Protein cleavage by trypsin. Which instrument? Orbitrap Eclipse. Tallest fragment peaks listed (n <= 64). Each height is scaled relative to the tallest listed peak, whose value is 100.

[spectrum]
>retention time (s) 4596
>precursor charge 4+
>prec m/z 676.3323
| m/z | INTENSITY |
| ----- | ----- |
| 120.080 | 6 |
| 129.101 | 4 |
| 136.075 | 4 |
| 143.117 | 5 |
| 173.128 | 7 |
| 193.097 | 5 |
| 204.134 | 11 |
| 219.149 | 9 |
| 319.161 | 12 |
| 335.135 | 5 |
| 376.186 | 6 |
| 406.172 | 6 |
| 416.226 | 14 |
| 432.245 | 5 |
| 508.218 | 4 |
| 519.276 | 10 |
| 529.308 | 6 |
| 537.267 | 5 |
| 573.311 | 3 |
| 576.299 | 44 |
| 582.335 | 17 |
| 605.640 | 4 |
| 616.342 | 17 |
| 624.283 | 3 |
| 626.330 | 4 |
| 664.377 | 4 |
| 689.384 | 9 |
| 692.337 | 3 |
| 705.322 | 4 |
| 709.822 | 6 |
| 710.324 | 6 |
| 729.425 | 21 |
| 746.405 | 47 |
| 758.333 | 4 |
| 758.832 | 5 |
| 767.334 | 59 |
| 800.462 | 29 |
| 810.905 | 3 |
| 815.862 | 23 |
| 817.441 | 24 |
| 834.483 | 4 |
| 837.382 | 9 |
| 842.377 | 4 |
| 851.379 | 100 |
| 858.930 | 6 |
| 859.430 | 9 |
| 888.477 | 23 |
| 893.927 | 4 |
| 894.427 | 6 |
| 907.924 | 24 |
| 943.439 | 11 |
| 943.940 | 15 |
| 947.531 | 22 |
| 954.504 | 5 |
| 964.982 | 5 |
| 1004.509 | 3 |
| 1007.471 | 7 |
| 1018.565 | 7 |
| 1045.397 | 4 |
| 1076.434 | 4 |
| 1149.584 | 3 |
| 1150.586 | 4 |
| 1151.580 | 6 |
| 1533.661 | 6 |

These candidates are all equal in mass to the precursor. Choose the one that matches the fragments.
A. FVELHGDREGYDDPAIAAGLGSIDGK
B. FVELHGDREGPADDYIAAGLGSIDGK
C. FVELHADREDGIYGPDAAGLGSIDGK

Candidate A. Matched b and y ions per candidate: 19 for A, 15 for B and 14 for C.

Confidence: confident
Fragment ions: {"F immonium": 120.08, "y1-H2O+": 129.10, "Y immonium": 136.08, "y2+": 204.13, "a2+": 219.15, "y3+": 319.16, "b3+": 376.19, "y4+": 432.25, "y5+": 519.28, "y6+": 576.30, "b5+": 626.33, "y7+": 689.38, "b12++": 709.82, "b12++ isotope": 710.32, "y8+": 746.41, "b13-H2O++": 758.33, "b13-H2O++ isotope": 758.83, "b13++": 767.33, "b14++": 815.86, "y9+": 817.44, "b15-H2O++": 842.38, "b15++": 851.38, "y10+": 888.48, "b16++": 907.92, "b17++": 943.44, "b17++ isotope": 943.94, "b19++": 1007.47, "b13+": 1533.66}